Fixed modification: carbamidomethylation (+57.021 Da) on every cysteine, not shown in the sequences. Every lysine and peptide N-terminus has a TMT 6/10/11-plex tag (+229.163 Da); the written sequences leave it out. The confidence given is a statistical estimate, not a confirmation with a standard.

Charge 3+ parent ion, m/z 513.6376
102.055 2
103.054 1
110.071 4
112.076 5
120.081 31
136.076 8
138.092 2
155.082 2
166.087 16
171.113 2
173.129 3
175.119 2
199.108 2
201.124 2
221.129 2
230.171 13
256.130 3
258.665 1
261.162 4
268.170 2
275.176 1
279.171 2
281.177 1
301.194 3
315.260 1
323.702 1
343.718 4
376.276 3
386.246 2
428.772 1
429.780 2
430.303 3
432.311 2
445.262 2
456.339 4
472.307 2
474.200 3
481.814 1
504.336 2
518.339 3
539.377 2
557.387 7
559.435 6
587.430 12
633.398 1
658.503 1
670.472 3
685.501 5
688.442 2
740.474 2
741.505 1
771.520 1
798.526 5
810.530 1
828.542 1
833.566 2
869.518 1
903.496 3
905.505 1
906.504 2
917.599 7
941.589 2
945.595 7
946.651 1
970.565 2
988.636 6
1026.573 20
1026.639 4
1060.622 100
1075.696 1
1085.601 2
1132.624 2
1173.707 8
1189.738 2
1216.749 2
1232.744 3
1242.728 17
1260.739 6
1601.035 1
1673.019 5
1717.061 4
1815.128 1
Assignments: 166.087 is y1, 279.171 is y2, 587.430 is b1, 741.505 is b3, 798.526 is b4, 945.595 is b5, 1060.622 is b6, 1173.707 is b7, 1260.739 is b8, 261.162 is y2-H2O, 1242.728 is b8-H2O, 559.435 is a1, 917.599 is a5, 1232.744 is a8, 155.082 is int PG, 173.129 is int IS-CO, 201.124 is int IS, 474.200 is int PGGFD, 120.081 is imm(F), 230.171 is intact tag
First choice: KPGGFDISLF - near certain, 99%
Calculated mass: 1537.8910 Da
Mass error: -0.0 ppm
Backbone bonds with an ion: 8 of 9
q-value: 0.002
Species: Homo sapiens
Residues the ladder does not order: P2-G3

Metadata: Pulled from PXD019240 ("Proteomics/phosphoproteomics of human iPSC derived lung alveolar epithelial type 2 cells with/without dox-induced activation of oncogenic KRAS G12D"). This sample is of Homo sapiens origin. Conditions of this sample: strain: iPSC line with NKX2-1 GFP and SFTPC tdTomato reporters; material: iPSC-derived alveolar epithelial type 2 cells; genotype: doxycycline-inducible KRAS G12D in AAVS1; extract: whole proteome; tmt mix: doxycycline vs vehicle. Digestion enzyme: trypsin. Spectrometer: Q Exactive HF-X. Where isotope peaks gave a fragment's charge, it was converted to its singly charged m/z.